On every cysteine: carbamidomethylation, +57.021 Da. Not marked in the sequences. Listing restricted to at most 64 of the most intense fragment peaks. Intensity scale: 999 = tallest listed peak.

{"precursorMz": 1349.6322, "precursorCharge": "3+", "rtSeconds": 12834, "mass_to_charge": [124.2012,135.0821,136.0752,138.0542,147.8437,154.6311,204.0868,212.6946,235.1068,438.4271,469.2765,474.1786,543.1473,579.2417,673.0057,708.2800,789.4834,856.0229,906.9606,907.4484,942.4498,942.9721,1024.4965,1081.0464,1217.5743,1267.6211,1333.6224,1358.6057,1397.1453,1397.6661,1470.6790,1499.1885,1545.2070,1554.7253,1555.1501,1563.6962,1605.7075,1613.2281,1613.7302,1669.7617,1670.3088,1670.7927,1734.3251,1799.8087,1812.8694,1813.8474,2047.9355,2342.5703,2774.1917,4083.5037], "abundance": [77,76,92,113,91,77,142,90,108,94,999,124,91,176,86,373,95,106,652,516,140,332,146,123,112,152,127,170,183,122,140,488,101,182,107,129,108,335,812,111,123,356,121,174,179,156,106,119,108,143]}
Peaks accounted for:
469.2765 y4
907.4484 y15++
942.9721 y16++
1024.4965 y17++
1081.0464 y18++
1217.5743 y21++
1397.1453 y24++
1470.6790 y25++
1499.1885 y26++
1613.7302 y28++
1670.3088 y29++
235.1068 b2
579.2417 b5
708.2800 b6
1554.7253 y27-NH3++
474.1786 int. SQEE
136.0752 immonium Y
Possible sequences: {"AYSQEEITQGFEETGDTLYAPYSTHFQLQN[Deamidated]QPPQK": "35%", "AYSQEEITQGFEETGDTLYAPYSTHFQLQ[Deamidated]NQPPQK": "20%", "AYSQEEITQGFEETGDTLYAPYSTHFQ[Deamidated]LQNQPPQK": "20%", "AYSQEEITQGFEETGDTLYAPYSTHFQLQNQ[Deamidated]PPQK": "15%"}
The fragments leave the site open.
Protein match: Retinoic acid-induced protein 3 (GPRC5A, Q8NFJ5) | Protein's organism: Homo sapiens | Measured neutral mass: 4045.875 Da

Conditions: Organism of origin: Homo sapiens. Experimental condition: fraction: 06. Proteins were digested with trypsin. Precursor fragmentation: HCD.